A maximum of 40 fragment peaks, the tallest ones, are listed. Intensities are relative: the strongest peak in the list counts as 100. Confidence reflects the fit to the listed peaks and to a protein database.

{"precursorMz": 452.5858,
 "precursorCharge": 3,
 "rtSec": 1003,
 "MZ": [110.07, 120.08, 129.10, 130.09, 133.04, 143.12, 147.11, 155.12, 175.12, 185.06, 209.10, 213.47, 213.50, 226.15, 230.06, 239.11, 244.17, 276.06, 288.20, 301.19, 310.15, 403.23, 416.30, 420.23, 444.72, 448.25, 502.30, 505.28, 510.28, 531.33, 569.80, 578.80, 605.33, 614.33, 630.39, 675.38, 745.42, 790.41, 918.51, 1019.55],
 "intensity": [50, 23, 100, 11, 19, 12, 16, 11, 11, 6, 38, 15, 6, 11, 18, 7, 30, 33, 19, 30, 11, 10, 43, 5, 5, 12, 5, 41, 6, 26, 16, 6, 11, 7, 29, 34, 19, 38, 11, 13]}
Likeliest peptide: KAHTKDGLGFGPK (99%)
Modifications: none; Molecular formula: C61H98N18O17; Theoretical neutral mass: 1354.7357 Da; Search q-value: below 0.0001; Precursor neutral mass: 1354.736 Da; Order not shown by the fragments: G7-L8
What each peak is: 147.11 is y1, 244.17 is y2, 301.19 is y3, 448.25 is y4, 505.28 is y5, 675.38 is y7, 790.41 is y8, 918.51 is y9, 1019.55 is y10, 510.28 is y10++, 578.80 is y11++, 614.33 is y12++, 605.33 is b12++, 129.10 is y1-H2O, 130.09 is y1-NH3, 226.15 is y2-H2O, 569.80 is y11-H2O++, 420.23 is b4-H2O, 209.10 is int(AH), 239.11 is int(HT), 310.15 is int(AHT), 110.07 is immonium H, 120.08 is immonium F
Probably co-isolated: C[Carbamidomethyl]DVDIRK, charge 2, m/z 453.23; its peaks: 276.06 is b2, 416.30 is y3, 531.33 is y4, 630.39 is y5, 745.42 is y6

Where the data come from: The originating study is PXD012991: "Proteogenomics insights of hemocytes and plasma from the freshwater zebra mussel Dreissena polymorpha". This sample is of Dreissena polymorpha origin. Cleaved with trypsin. The experiment used Q Exactive as its mass spectrometer.